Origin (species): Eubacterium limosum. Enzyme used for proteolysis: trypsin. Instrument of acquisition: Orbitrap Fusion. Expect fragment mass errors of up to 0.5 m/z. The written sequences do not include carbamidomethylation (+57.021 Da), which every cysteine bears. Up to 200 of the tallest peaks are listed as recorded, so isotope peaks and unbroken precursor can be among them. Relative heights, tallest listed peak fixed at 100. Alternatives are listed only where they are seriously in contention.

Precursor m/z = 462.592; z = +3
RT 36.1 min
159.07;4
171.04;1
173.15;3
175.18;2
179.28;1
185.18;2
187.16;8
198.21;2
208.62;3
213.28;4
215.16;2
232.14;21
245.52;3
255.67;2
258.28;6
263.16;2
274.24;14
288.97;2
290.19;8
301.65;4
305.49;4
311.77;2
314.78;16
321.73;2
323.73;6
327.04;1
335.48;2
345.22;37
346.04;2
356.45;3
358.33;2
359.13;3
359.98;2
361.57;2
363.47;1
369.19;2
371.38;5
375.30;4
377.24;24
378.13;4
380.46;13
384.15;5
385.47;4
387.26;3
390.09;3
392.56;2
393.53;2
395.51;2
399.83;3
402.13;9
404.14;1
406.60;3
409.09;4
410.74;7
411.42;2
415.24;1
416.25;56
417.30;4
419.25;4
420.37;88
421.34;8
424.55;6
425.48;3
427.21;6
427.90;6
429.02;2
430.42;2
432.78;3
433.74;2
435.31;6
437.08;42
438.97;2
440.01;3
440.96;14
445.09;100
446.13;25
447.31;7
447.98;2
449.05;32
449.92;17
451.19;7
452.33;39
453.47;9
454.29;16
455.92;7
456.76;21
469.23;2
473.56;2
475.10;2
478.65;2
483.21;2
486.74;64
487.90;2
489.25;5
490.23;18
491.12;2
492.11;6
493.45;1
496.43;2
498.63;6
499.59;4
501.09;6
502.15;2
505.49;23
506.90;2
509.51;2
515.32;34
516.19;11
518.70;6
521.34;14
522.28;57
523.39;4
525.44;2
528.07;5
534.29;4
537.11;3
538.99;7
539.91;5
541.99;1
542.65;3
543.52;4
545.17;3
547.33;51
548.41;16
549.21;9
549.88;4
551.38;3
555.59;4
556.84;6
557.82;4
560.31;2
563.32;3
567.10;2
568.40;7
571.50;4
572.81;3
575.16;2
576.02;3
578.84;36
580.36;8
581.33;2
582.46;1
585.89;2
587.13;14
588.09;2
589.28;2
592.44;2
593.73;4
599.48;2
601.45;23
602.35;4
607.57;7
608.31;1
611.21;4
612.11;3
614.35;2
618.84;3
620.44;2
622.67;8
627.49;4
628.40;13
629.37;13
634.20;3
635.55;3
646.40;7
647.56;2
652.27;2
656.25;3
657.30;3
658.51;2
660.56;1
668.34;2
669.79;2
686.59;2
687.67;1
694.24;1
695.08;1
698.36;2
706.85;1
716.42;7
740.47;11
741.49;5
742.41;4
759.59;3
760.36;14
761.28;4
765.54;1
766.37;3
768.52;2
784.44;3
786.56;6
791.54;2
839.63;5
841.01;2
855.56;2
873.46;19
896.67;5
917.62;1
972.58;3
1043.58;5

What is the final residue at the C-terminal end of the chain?
Arginine, symbol R.

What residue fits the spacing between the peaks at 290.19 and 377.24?
A residue mass of 87.03, that of serine (S), matches the observed gap of 87.05.

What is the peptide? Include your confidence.
AAELLELVGLSDR [99%]

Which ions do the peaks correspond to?
445.09 is y8^2, 420.37 is b8^2, 547.33 is y5, 449.05 is b9^2, 377.24 is y3, 505.49 is b10^2, 456.76 is p-18^3, 490.23 is y4, 548.41 is y5 isotope, 274.24 is y5^2, 380.46 is y7^2, 629.37 is y6-17, 628.40 is y6-18, 740.47 is b7, 290.19 is y2, 646.40 is y6, 741.49 is b7 isotope, 378.13 is y3 isotope, 491.12 is y4 isotope, 647.56 is y6 isotope

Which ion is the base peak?
The peak at m/z 445.09 is assigned to y8^2, which represents the last 8 residues (ELVGLSDR), charge 2+.